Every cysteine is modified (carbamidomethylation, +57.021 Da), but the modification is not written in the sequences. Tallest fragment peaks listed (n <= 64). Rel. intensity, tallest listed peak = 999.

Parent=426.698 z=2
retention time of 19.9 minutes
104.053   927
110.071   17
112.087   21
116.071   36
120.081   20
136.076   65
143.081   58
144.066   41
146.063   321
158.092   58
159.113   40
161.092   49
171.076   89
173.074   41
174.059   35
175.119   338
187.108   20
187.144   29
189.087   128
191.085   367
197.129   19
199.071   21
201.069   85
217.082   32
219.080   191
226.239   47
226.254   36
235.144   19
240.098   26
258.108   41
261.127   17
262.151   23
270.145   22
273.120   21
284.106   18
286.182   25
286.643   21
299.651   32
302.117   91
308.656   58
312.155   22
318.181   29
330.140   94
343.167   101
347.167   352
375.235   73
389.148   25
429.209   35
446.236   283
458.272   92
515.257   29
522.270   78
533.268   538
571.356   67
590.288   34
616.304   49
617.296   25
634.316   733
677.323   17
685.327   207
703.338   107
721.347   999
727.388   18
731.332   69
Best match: MSTSVGDR
P(correct): 99%
Chemical formula: C32H57N11O14S; Matched intensity: 75%; Cleavages seen: 6 of 7; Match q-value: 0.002; Measured neutral mass: 851.381 Da; Cleavage: one end was not made by the enzyme; Stretches of unproven order: G6-D7
Fragment annotation:
  721.347 y7
  104.053 immonium M
  634.316 y6
  533.268 y5
  191.085 a2
  347.167 y3
  175.119 y1
  446.236 y4
  219.080 b2
  189.087 int(ST)
  703.338 y7-H2O
  330.140 y3-NH3
  302.117 b3-H2O
  171.076 int(ST-H2O)
  201.069 b2-H2O
  158.092 y1-NH3
  308.656 y6-H2O 2+
  616.304 y6-H2O
  161.092 int(ST-CO)
  159.113 int(SV-CO)
  429.209 y4-NH3
  515.257 y5-H2O
  389.148 b4-H2O
  273.120 y2-NH3
  112.087 immonium R-NH3
  187.108 int(SV)

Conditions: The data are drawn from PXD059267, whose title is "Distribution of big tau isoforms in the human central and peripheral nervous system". Sample: Homo sapiens. Enzyme: trypsin. Instrument: Orbitrap Exploris 480, HCD.